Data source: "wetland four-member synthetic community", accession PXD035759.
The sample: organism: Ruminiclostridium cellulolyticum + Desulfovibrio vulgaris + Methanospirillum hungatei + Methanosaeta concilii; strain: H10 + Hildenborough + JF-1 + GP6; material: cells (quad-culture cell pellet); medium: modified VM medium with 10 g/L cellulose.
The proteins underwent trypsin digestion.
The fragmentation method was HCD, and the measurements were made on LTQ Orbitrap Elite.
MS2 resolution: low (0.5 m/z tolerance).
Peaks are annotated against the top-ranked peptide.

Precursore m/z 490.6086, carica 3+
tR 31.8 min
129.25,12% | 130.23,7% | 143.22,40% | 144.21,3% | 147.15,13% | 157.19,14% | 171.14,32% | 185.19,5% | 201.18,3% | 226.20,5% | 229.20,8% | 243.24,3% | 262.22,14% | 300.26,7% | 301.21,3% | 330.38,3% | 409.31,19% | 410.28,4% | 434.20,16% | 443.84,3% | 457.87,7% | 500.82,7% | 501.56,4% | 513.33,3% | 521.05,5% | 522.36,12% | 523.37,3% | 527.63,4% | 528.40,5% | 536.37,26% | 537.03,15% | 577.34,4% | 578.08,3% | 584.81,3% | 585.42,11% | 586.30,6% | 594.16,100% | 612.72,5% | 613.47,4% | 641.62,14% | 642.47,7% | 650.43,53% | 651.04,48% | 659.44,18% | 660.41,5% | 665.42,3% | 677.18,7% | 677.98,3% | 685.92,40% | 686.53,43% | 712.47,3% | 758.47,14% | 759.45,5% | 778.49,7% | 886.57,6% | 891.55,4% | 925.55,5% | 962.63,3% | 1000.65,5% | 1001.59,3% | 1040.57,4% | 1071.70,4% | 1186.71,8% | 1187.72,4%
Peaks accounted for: 129.25: y1-H2O, 143.22: a2, 147.15: y1, 171.14: b2, 262.22: y2, 330.38: y5^2, 409.31: y3, 410.28: y3 iso1, 434.20: y11^3, 443.84: y7^2, 500.82: y8^2, 522.36: y4, 523.37: y4 iso1, 536.37: y9^2, 594.16: y10^2, 641.62: y11-H2O^2, 650.43: y11^2, 659.44: y5, 660.41: y5 iso1, 685.92: y12^2, 712.47: b7, 758.47: y6, 759.45: y6 iso1, 886.57: y7, 1000.65: y8, 1001.59: y8 iso1, 1071.70: y9, 1186.71: y10, 1187.72: y10 iso1
Peptide: VAIDANKVHIFDK - 99%
Elemental formula: C67H108N18O19
Mass error: +0.1 ppm
Explained intensity: 64%
Bond coverage: 12 of 12
Protein: ABC transporter related (Ccel_2909, B8I8A3)
Species: Ruminiclostridium cellulolyticum
Neutral mass: 1468.804 Da
Order not fixed by the main ion series: none